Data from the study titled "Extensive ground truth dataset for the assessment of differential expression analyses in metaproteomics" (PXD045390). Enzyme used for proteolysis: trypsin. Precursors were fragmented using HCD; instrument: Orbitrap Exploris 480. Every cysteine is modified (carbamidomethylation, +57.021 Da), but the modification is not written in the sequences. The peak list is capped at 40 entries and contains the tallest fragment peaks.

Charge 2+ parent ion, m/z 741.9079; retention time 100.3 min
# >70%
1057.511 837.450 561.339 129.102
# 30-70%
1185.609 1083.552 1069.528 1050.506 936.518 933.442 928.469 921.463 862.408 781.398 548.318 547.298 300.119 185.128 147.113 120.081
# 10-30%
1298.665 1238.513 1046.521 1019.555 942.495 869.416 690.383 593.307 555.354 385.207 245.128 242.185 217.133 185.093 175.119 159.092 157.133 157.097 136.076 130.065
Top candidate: ALLKEFSFPFRQ [firm]
Modified residues: none | Theoretical neutral mass: 1481.8031 Da | Mass error: -1.2 ppm | Explained intensity: 29% | Neutral mass: 1481.801 Da
Identified fragments: 120.081 (Imm-F), 157.133 (a2), 185.128 (b2), 547.298 (y4), 555.354 (b5), 593.307 (y9++), 781.398 (y6), 928.469 (y7), 936.518 (b8), 1057.511 (y8), 1185.609 (y9)
Looks chimeric with: GTDGAM[Oxidation]VFEPGFLK, 2+, precursor 742.86. Ions: 147.113 (y1), 561.339 (y5), 690.383 (y6), 837.450 (y7), 1083.552 (y9)